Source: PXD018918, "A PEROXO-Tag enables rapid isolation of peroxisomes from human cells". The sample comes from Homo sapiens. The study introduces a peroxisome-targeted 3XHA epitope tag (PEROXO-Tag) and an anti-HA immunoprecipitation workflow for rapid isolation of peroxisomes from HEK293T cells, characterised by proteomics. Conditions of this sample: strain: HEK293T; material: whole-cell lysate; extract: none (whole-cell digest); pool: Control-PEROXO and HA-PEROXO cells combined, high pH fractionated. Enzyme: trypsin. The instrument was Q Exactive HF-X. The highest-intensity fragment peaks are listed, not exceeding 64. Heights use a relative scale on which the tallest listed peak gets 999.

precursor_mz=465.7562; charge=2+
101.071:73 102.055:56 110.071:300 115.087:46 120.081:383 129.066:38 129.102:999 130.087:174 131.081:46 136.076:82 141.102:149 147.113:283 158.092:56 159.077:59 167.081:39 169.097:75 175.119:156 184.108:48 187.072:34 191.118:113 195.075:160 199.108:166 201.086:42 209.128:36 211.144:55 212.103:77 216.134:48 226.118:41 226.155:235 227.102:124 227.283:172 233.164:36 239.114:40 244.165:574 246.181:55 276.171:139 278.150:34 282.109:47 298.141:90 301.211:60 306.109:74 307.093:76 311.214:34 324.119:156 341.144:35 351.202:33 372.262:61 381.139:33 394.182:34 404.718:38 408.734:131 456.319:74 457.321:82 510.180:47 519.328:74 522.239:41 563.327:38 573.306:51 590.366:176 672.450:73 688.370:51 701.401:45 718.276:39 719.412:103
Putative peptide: NPEAFKPK
Est. probability: 99%
Molecular formula: C43H67N11O12
Theoretical neutral mass: 929.4971 Da
Cleavages seen: 7 of 7
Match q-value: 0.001
Organism: Homo sapiens
Residues whose order the peaks leave open: none
Explained peaks: y1-H2O = 129.102, y2 = 244.165, imm. F = 120.081, y1 = 147.113, y2-H2O = 226.155, y5 = 590.366, y1-NH3 = 130.087, b2-NH3 = 195.075, b3-NH3 = 324.119, y7²⁺ = 408.734, y6 = 719.412, internal-PEA = 298.141, b2 = 212.103, y4 = 519.328, y3 = 372.262, imm. E = 102.055, internal-PEAFK = 573.306, a2 = 184.108, y6-H2O = 701.401, b3 = 341.144, y6-H2O²⁺ = 351.202